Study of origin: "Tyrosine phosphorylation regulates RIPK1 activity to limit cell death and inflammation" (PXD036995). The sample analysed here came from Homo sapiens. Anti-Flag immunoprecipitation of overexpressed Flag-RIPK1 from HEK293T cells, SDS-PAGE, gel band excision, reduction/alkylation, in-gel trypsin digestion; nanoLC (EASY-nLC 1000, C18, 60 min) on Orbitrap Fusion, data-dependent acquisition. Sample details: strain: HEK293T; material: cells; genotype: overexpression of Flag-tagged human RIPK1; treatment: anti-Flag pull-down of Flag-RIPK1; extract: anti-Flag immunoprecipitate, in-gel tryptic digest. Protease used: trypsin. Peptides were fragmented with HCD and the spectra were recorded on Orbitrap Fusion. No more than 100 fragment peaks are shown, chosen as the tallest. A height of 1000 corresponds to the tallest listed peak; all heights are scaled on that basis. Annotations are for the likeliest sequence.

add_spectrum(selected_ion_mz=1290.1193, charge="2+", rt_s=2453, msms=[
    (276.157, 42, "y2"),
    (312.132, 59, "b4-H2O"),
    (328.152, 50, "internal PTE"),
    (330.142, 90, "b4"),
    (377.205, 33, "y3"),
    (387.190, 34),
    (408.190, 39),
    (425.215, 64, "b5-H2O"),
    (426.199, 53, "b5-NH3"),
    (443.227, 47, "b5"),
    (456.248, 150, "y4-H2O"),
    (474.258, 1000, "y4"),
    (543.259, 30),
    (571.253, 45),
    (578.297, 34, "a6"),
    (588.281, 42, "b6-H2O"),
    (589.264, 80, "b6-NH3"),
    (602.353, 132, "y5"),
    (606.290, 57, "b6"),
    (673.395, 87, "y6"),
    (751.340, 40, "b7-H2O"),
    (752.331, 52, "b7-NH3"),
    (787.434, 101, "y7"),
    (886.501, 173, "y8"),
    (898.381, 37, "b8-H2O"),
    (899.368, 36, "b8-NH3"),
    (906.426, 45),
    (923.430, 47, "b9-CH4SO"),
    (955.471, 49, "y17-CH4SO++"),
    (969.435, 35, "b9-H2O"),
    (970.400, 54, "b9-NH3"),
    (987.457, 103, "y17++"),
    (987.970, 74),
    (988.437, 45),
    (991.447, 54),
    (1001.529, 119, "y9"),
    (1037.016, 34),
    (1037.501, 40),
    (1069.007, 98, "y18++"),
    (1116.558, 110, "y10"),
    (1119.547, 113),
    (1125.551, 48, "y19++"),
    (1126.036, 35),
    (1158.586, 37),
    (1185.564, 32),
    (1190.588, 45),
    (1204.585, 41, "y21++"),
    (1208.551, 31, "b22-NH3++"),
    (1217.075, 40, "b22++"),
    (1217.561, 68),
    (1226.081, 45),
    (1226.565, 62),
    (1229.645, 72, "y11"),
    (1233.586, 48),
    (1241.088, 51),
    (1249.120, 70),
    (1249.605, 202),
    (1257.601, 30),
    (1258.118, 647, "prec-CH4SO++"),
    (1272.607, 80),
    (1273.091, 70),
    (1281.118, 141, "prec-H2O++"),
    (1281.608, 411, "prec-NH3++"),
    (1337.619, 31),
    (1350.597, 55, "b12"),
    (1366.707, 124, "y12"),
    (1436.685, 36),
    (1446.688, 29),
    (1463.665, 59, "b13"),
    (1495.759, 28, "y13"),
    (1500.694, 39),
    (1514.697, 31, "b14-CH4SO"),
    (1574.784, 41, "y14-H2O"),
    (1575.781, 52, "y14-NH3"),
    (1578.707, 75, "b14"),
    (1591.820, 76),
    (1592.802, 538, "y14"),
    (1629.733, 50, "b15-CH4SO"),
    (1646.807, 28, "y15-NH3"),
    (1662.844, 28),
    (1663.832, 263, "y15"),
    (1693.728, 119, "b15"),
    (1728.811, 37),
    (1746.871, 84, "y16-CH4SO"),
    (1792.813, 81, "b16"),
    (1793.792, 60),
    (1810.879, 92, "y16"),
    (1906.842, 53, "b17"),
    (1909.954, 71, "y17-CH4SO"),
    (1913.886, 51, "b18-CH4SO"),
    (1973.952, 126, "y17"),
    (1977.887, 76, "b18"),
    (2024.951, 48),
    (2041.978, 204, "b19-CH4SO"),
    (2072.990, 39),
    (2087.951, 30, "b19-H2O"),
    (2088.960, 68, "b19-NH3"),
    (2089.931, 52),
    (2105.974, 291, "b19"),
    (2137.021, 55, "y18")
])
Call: NGGTLYYM(+15.99)APEHLN(+0.98)DVNAKPTEK
Confidence in the match: high, 99%
Alternatives: n/a
PTMs: oxidation on M8 and deamidation on N14
Formula: C112H171N29O39S
Calculated mass: 2578.2010 Da
Precursor error: +8.9 ppm
Matched intensity: 79%
Bonds covered: 20 of 22
From protein: Receptor-interacting serine/threonine-protein kinase 1 (RIPK1, Q13546)
Position in protein: 186-208
Taxon: Homo sapiens
Neutral mass: 2578.224 Da